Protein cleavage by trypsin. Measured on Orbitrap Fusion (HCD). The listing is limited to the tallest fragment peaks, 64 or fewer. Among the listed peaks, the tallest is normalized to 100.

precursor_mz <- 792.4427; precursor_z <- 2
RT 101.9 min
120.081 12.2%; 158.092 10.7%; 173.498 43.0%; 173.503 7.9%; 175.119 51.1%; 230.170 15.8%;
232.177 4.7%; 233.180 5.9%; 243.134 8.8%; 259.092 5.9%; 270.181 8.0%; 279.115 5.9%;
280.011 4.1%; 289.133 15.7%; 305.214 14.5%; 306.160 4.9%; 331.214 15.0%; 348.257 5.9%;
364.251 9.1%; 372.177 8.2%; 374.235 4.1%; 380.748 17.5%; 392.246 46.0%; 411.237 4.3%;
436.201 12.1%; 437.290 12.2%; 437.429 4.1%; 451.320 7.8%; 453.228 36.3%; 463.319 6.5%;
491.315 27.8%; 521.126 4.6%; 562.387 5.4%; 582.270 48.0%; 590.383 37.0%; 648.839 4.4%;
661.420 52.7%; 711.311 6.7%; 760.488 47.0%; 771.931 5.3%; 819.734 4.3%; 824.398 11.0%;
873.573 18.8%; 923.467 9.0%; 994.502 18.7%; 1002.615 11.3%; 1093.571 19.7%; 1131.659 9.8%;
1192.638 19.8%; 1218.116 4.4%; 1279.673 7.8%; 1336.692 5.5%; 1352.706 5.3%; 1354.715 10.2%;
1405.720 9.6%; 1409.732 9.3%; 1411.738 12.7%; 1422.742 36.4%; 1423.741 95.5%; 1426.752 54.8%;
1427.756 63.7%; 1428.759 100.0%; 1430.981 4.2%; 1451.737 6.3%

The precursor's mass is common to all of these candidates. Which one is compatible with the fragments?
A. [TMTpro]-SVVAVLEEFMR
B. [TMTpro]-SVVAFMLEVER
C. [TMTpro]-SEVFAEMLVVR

The answer is A, [TMTpro]-SVVAVLEEFMR. Per candidate, the matched b and y ions number 18 for A, 9 for B and 3 for C.

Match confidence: 99%
Explained peaks: 661.420 b4, 175.119 y1, 582.270 y4, 760.488 b5, 392.246 b1, 590.383 b3, 453.228 y3, 491.315 b2, 1192.638 y10, 1093.571 y9, 873.573 b6, 994.502 y8, 289.133 y2-17, 305.214 cleaved tag, 120.081 Imm-F, 436.201 y3-17, 1002.615 b7, 824.398 y6, 158.092 y1-17, 1131.659 b8, 364.251 a1, 923.467 y7, 243.134 int LE, 372.177 int LEE, 270.181 int VVA, 711.311 y5, 463.319 a2, 259.092 int EE, 279.115 int FM, 562.387 a3, 306.160 y2